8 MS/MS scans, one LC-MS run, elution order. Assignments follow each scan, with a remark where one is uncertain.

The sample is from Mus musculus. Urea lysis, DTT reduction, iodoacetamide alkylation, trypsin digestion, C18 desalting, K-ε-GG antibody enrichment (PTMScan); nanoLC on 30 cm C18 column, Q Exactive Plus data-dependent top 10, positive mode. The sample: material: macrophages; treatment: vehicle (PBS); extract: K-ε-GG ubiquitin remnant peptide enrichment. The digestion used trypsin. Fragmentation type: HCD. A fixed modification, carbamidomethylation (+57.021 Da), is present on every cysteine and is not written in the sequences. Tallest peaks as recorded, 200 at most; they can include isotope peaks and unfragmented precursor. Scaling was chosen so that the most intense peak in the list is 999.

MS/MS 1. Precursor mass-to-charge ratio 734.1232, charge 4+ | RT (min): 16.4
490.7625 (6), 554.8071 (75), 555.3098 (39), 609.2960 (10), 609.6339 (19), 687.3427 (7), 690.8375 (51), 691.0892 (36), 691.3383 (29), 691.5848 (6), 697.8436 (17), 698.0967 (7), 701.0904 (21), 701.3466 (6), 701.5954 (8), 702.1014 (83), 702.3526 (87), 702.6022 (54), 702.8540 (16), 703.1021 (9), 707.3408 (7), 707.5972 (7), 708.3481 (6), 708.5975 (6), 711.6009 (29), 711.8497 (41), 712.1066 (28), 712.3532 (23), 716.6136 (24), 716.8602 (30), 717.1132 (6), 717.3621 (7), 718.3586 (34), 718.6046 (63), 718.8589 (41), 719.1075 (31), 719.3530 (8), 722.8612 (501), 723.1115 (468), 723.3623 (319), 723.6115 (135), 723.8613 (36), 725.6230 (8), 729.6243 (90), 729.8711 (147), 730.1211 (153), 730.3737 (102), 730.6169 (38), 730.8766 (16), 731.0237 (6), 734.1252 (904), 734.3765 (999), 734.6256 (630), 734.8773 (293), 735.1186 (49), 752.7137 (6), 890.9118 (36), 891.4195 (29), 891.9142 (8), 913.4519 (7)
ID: no reliable match
Precursor neutral mass: 2932.464 Da

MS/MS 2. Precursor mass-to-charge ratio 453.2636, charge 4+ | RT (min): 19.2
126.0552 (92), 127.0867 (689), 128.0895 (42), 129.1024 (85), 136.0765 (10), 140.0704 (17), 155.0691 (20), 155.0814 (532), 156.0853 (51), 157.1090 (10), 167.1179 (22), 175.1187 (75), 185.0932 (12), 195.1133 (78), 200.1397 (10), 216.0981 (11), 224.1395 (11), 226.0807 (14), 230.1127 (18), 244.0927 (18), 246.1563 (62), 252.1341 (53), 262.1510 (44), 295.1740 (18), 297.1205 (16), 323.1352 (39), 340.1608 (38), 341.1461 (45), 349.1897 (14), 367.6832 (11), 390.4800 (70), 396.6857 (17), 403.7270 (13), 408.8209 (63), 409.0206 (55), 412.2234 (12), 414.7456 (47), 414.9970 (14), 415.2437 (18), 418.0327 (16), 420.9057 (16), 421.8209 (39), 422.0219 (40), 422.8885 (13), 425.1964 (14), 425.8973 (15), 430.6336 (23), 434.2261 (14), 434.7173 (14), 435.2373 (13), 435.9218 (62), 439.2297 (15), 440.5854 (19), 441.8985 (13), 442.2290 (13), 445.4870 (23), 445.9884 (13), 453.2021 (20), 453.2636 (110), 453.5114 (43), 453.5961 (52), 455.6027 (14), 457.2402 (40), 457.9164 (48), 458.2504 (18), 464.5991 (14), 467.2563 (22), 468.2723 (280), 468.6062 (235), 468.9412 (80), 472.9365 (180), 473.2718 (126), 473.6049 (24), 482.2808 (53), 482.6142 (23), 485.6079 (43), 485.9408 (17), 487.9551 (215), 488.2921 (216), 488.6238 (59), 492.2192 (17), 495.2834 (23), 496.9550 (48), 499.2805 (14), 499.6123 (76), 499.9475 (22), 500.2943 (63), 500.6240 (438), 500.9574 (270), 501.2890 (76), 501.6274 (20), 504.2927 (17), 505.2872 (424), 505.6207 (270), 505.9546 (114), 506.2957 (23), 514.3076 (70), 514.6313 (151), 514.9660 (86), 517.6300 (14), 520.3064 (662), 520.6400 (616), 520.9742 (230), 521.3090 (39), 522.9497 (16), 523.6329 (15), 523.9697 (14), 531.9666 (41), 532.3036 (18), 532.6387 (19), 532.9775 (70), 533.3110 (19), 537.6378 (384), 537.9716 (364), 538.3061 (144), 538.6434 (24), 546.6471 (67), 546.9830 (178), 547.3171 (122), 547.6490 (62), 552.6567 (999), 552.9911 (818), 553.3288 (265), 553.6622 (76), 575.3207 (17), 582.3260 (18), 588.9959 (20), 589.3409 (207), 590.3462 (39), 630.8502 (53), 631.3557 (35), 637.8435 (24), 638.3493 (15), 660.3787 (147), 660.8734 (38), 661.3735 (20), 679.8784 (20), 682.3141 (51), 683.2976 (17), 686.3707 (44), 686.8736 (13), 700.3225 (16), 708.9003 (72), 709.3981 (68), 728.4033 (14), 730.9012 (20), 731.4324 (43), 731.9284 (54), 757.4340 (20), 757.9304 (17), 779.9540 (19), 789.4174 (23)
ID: not identified
Precursor neutral mass: 1809.025 Da

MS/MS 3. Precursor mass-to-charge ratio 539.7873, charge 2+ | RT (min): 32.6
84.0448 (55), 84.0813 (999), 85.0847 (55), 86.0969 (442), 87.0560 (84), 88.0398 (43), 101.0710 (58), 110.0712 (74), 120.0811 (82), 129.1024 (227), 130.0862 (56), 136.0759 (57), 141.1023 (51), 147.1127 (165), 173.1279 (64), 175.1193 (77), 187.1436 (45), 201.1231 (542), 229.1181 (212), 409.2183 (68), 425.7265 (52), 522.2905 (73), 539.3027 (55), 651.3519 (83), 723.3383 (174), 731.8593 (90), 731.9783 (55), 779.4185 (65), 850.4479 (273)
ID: DLAQK(+114.04)SFR, favoured
Precursor neutral mass: 1077.560 Da
Assignments:
imm. Q-NH3: 84.0448
imm. L/I: 86.0969
a1: 88.0398
imm. Q: 101.0710
imm. F: 120.0811
y1: 175.1193
a2: 201.1231
b2: 229.1181
y3: 409.2183
y6++: 425.7265
y4: 651.3519
y5: 779.4185
y6: 850.4479

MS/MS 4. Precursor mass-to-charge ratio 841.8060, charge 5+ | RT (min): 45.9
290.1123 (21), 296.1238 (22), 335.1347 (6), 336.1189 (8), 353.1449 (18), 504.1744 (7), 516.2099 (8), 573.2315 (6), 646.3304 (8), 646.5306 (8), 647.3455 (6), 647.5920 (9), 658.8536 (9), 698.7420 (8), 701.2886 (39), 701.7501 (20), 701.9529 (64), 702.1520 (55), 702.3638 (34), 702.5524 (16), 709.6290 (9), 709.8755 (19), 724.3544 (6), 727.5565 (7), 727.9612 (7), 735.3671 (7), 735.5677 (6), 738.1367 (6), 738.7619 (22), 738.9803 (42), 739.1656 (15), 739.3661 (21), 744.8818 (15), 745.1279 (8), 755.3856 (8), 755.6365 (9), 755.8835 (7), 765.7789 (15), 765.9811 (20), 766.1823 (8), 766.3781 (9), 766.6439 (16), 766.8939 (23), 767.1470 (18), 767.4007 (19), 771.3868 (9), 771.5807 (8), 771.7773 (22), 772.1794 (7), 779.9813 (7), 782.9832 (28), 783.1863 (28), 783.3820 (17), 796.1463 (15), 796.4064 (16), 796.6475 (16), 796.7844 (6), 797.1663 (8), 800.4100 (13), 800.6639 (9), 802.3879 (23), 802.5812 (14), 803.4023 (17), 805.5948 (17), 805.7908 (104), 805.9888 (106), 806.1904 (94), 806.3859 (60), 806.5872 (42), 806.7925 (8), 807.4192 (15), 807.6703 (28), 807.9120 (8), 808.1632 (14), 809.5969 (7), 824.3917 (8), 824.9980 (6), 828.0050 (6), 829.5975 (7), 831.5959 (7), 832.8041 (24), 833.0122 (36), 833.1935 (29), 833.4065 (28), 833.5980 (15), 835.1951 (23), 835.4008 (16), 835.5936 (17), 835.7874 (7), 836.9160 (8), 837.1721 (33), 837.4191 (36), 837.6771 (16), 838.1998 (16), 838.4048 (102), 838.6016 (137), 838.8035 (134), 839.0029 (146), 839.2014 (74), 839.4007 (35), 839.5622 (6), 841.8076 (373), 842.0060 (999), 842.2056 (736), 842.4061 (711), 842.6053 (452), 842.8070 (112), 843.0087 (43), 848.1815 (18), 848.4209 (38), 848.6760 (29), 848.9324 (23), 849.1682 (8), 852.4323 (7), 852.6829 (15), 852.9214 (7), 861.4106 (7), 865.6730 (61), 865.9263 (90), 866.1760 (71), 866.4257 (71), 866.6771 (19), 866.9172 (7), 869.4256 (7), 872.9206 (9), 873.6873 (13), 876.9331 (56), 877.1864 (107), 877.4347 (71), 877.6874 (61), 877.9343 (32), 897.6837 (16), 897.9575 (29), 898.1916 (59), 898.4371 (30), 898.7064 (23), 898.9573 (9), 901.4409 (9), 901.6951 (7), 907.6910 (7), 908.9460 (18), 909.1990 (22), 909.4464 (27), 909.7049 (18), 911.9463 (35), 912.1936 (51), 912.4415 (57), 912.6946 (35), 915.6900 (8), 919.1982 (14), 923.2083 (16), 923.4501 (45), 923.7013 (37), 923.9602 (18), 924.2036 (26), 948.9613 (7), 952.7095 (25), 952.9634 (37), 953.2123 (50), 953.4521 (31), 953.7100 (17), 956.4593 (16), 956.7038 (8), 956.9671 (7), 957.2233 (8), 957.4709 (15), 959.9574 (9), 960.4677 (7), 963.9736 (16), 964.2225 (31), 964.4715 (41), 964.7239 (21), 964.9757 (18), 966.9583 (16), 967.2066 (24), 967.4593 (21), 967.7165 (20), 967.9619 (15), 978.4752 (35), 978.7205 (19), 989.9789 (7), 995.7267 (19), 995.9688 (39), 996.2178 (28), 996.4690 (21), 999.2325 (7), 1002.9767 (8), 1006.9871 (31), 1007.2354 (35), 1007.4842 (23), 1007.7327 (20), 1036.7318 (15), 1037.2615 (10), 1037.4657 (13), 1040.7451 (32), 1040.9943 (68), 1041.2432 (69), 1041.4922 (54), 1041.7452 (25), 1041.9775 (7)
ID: not identified
Precursor neutral mass: 4203.994 Da

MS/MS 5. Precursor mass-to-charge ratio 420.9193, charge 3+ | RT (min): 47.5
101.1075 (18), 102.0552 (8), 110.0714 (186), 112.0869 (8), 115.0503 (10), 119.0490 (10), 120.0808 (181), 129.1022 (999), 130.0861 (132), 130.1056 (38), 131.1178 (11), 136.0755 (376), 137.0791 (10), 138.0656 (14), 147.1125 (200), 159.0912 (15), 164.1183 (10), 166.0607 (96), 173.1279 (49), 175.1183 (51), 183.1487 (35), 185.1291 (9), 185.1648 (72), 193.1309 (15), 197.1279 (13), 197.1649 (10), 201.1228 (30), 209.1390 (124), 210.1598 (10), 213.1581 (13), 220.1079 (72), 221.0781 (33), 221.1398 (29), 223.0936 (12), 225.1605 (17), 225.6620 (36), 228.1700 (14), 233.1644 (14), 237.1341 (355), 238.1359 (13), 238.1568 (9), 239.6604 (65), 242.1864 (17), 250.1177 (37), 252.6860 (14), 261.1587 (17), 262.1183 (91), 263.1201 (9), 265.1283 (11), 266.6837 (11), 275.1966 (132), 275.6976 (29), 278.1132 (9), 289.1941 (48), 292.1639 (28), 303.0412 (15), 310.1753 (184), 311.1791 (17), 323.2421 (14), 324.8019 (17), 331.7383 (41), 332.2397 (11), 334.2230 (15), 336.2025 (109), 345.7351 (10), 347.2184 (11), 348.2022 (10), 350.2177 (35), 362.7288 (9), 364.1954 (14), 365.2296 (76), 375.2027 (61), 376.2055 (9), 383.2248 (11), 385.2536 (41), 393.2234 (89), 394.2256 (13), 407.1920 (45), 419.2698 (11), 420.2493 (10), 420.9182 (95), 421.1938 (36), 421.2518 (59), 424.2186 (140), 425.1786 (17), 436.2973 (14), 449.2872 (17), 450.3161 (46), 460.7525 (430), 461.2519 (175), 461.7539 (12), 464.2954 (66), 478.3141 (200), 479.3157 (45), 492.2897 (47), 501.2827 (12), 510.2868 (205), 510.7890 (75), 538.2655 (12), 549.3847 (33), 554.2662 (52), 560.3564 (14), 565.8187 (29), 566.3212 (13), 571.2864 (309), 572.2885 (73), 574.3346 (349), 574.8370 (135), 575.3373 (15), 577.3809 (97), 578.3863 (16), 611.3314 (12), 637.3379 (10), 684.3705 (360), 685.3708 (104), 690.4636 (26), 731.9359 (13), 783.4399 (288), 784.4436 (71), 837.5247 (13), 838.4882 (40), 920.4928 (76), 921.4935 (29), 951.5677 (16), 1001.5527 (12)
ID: unknown
Precursor neutral mass: 1259.736 Da

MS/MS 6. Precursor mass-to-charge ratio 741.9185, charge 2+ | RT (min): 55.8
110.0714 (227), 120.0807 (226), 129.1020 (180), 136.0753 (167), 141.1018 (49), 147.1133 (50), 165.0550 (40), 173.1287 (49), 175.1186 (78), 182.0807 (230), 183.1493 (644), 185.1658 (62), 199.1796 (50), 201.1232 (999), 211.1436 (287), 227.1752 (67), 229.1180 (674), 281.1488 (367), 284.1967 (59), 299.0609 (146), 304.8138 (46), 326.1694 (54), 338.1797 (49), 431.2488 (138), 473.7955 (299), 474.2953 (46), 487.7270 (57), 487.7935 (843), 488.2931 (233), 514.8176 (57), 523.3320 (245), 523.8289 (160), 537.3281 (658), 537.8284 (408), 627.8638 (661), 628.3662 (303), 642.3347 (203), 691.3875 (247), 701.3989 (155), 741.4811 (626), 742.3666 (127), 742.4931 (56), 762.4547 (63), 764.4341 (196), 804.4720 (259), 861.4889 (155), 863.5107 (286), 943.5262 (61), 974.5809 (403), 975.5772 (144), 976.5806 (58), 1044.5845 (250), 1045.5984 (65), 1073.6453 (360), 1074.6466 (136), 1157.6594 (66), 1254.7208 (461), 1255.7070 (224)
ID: no confident match
Precursor neutral mass: 1481.822 Da

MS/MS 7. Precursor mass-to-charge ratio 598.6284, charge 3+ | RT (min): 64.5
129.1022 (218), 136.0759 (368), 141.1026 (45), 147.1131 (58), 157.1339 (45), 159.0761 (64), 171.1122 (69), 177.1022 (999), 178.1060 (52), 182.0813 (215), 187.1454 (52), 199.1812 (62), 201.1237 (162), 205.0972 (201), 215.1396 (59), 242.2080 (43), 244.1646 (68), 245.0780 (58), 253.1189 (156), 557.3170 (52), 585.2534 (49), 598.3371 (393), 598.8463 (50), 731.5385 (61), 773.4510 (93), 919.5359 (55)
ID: not identified
Precursor neutral mass: 1792.863 Da

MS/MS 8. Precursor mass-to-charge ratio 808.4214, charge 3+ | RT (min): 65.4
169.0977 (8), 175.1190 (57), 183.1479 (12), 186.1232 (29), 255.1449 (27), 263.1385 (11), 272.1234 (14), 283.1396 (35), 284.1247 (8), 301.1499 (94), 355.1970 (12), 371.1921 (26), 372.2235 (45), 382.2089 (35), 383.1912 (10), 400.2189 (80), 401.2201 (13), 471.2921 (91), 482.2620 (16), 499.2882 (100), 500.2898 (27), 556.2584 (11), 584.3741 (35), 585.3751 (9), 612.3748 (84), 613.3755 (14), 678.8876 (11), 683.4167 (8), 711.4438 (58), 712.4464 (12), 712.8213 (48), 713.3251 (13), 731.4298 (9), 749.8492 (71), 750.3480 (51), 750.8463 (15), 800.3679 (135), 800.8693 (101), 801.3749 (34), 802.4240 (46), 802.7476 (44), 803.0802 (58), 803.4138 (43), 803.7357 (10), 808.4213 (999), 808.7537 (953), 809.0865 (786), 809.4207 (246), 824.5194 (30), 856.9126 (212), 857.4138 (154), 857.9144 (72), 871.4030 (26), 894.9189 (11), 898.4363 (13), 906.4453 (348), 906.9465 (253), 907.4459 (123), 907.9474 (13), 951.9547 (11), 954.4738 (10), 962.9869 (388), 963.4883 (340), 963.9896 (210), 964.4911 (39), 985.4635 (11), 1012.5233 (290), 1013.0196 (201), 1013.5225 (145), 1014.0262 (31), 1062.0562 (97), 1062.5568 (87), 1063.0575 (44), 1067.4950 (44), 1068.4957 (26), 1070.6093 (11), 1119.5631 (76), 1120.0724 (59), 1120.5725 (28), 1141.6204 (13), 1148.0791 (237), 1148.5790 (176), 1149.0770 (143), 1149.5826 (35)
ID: none found
Precursor neutral mass: 2422.242 Da